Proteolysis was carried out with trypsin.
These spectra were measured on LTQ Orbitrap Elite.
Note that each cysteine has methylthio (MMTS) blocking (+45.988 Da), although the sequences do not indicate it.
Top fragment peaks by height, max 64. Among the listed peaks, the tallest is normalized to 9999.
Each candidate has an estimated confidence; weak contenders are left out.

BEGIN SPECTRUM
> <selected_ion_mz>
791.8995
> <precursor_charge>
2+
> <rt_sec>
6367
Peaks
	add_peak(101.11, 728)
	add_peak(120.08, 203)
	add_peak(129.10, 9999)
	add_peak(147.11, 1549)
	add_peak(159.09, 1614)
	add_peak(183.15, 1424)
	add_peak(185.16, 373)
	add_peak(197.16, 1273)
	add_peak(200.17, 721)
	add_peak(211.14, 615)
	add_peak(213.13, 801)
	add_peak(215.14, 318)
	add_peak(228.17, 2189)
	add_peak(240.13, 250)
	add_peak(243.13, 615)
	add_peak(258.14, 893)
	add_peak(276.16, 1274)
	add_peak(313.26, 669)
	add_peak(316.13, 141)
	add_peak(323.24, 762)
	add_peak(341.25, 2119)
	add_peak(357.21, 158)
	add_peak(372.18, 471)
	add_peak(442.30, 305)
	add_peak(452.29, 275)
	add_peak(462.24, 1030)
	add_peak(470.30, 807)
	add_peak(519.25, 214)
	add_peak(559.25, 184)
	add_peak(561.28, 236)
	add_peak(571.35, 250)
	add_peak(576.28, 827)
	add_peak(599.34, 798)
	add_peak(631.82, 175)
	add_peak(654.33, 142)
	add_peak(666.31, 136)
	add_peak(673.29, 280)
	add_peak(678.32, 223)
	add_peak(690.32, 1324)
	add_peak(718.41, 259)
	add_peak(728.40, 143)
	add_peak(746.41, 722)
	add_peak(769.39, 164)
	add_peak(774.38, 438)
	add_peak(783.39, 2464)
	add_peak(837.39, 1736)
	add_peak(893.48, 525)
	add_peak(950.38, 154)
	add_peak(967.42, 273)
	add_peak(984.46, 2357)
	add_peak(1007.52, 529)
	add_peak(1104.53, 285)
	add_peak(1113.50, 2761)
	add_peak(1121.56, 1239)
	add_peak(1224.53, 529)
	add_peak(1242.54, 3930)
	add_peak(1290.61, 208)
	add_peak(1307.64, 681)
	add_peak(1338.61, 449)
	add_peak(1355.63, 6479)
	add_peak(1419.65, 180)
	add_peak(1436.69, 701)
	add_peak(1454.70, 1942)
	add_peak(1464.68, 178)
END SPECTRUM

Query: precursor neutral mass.
1581.784 Da, the result of (m/z minus 1.00728) times 2.

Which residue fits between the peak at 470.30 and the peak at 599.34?
Between the peaks lies a gap of 129.04, matching glutamate (E), for which the residue mass is 129.04.

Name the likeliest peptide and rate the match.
{"KVIEEFFNNWEK": 0.99}

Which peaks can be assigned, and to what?
y1-H2O = 129.10, y10 = 1355.63, y9 = 1242.54, y8 = 1113.50, precursor-NH3++ = 783.39, y7 = 984.46, b2 = 228.17, b3 = 341.25, y11 = 1454.70, y6 = 837.39, imm. W = 159.09, y1 = 147.11, y5 = 690.32, y2 = 276.16, b9 = 1121.56, y3 = 462.24, y2-H2O = 258.14, y4 = 576.28, b4 = 470.30, b5 = 599.34, b3-H2O = 323.24, a1 = 101.11, b6 = 746.41, a2 = 200.17, b11 = 1436.69, b10 = 1307.64, a3 = 313.26, b2-NH3 = 211.14, internal IE = 243.13, b8 = 1007.52, y9-H2O = 1224.53, b7 = 893.48, internal IEE = 372.18, y10-NH3 = 1338.61, internal IE-CO = 215.14, b9-NH3 = 1104.53, y5-NH3 = 673.29, b4-H2O = 452.29, y7-NH3 = 967.42, a5 = 571.35, b9++ = 561.28, y10++ = 678.32, internal IEEF = 519.25, b10-NH3 = 1290.61, imm. F = 120.08, y4-NH3 = 559.25, b11-NH3 = 1419.65, b6-H2O = 728.40, b10++ = 654.33, internal WE = 316.13

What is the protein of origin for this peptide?
Fatty-acid and retinol-binding protein 1 (Q962H2), residues 50 to 61 (not unique: other genes encoding it, 1).